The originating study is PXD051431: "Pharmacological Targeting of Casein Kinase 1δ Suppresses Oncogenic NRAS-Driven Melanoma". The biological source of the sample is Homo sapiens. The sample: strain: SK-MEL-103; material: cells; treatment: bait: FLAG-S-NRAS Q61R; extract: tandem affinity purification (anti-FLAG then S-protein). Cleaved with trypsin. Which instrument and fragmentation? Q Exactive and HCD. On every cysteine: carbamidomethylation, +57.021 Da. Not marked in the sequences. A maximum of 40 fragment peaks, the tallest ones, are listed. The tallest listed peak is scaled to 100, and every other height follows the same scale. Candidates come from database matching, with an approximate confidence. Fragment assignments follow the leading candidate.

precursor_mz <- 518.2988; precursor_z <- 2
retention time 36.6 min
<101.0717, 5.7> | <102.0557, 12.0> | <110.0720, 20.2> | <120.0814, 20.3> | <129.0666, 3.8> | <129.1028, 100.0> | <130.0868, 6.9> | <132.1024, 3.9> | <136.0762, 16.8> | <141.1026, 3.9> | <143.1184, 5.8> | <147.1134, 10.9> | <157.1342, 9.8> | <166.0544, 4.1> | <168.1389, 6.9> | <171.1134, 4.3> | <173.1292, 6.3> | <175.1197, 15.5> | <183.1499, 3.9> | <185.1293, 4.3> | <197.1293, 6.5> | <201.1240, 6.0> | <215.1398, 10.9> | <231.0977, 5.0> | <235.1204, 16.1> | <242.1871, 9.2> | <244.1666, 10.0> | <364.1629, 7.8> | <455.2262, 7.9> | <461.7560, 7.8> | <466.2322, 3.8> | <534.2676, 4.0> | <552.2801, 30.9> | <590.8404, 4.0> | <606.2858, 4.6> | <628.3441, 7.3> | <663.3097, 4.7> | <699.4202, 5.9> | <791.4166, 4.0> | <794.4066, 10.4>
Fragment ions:
102.06	imm. E
110.07	imm. H
132.10	y1
171.11	y2-H2O
242.19	b2
364.16	int(EPH)
455.23	y4
461.76	y8++
534.27	y5-H2O
552.28	y5
663.31	y6-H2O
794.41	y7
Sequence: LKLEPHEGL - near certain
Mods: none; Chemical formula: C47H78N12O14; Monoisotopic mass: 1034.5760 Da; Error: +6.8 ppm; Intensity explained: 28%; Protein: Amino acid transporter heavy chain SLC3A2 (SLC3A2, P08195); Taxon: Homo sapiens; Peptide ends: one end was not made by the enzyme; Order not fixed by the main ion series: L3-E4, H6-G8